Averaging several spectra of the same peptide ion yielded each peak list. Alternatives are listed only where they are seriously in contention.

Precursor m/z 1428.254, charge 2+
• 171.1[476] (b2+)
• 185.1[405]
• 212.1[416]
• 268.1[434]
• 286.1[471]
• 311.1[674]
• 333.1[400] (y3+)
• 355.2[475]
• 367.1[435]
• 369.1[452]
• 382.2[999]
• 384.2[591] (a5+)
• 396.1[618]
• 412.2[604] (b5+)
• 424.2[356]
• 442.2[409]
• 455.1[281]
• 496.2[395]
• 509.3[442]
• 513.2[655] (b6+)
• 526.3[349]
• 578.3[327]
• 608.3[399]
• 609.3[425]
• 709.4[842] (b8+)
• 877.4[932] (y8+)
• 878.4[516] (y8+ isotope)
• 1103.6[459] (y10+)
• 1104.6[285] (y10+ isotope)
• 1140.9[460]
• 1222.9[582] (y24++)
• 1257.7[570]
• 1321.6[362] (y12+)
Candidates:
1. VAGAITPVPGGVGPM(ox)TIAM(ox)LLSNTLESAR (strong, 90%)
Monoisotopic mass: 2854.4933 Da
Intensity explained: 41%
Bond coverage: 8 of 28
Order not fixed by the main ion series: V1-A2, G3-I5, P7-V8, P9-I17, A18-M19, S22-E26, S27-R29

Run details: The sample comes from Zea mays. Fragmentation type: HCD. Fragment m/z values are accurate only to about 0.5.